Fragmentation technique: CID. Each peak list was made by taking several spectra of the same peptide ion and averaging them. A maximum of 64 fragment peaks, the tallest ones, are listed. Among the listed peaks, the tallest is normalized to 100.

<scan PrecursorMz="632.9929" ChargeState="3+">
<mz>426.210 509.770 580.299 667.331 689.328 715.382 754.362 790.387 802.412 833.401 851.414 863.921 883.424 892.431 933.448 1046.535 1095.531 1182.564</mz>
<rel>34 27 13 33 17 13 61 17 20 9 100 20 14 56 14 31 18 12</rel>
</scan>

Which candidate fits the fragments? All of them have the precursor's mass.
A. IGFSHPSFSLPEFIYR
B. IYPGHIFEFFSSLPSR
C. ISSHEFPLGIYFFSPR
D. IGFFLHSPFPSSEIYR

Option D.

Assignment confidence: very strong
Explained peaks:
y7++	426.21
y4	580.30
y5	667.33
b6	715.38
y6	754.36
y13++	790.39
b7	802.41
y7-H2O	833.40
y7	851.41
y14++	863.92
y15-H2O++	883.42
y15++	892.43
b9	1046.54
y9	1095.53
y10	1182.56